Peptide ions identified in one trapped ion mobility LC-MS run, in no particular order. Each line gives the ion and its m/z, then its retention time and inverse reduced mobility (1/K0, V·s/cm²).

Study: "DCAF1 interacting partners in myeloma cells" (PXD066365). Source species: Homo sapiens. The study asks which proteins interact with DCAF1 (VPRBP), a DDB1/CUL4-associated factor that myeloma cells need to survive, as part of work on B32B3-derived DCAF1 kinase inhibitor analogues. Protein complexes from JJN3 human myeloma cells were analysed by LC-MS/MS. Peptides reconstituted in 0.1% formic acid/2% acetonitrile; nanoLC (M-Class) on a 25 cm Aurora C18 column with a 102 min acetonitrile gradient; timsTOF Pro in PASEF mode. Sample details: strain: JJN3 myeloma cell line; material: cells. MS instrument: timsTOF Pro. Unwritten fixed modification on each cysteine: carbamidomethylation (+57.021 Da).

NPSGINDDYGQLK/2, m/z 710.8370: 53.3 min, 1/K0 0.957
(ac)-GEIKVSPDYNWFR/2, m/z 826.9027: 94.4 min, 1/K0 1.057
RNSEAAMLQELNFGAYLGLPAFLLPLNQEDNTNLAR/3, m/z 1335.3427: 117.6 min, 1/K0 1.183
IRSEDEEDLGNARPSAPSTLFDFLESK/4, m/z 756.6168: 96.9 min, 1/K0 0.875
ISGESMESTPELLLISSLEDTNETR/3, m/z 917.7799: 109.6 min, 1/K0 1.105
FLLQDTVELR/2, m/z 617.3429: 87.5 min, 1/K0 0.928
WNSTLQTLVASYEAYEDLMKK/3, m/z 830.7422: 109.8 min, 1/K0 1.012
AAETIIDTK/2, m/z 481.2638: 41.5 min, 1/K0 0.804
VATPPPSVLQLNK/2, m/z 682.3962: 66.8 min, 1/K0 0.954
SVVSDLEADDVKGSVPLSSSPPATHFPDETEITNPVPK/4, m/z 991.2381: 93.7 min, 1/K0 0.976
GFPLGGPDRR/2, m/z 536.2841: 43.8 min, 1/K0 0.864
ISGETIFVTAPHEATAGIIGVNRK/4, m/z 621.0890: 82.9 min, 1/K0 0.897
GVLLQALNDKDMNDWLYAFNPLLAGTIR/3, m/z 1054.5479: 117.2 min, 1/K0 1.034
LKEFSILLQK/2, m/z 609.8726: 72.4 min, 1/K0 0.922
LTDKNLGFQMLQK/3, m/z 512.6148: 69.1 min, 1/K0 0.782
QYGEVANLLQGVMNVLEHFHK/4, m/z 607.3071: 116.5 min, 1/K0 0.871
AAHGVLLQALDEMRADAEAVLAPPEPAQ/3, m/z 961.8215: 112.9 min, 1/K0 1.018
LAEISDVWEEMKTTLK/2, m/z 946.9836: 99.5 min, 1/K0 1.192
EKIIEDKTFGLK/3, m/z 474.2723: 51.9 min, 1/K0 0.766
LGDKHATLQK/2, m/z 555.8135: 11.3 min, 1/K0 0.861
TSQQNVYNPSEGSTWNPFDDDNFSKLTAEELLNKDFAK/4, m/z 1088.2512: 105.6 min, 1/K0 1.141
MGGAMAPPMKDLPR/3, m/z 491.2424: 60.8 min, 1/K0 0.740
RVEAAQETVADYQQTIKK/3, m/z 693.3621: 49.9 min, 1/K0 0.943
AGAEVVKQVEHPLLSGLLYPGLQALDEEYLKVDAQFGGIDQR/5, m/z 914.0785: 112.8 min, 1/K0 1.120
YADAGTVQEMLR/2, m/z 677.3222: 71.4 min, 1/K0 0.947
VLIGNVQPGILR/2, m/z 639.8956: 80.7 min, 1/K0 0.943
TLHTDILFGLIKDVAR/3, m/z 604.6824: 101.7 min, 1/K0 0.900
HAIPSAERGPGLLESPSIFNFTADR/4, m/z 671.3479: 92.1 min, 1/K0 0.948
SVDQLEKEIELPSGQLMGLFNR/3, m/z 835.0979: 107.5 min, 1/K0 0.929
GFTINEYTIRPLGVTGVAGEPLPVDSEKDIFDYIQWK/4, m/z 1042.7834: 110.5 min, 1/K0 1.011
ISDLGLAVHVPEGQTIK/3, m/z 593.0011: 77.8 min, 1/K0 0.799
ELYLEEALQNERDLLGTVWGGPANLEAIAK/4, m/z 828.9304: 116.4 min, 1/K0 1.058
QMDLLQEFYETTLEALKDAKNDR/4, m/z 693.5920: 113.8 min, 1/K0 0.938
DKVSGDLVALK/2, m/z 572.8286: 52.7 min, 1/K0 0.870
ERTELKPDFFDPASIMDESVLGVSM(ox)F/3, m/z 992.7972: 113.1 min, 1/K0 1.028
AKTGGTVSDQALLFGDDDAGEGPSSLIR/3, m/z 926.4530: 91.0 min, 1/K0 0.984
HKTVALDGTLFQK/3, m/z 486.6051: 53.0 min, 1/K0 0.792
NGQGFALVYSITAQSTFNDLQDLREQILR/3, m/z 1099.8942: 115.6 min, 1/K0 1.084
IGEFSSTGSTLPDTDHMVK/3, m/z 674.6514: 69.7 min, 1/K0 0.850
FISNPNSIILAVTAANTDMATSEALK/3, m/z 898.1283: 108.9 min, 1/K0 1.119
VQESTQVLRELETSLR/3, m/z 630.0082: 89.5 min, 1/K0 0.879
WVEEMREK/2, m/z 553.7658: 38.5 min, 1/K0 0.863
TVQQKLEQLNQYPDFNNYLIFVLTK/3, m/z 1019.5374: 110.3 min, 1/K0 1.055
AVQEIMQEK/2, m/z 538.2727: 42.2 min, 1/K0 0.842
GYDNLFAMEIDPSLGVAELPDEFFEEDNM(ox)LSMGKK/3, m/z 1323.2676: 115.8 min, 1/K0 1.187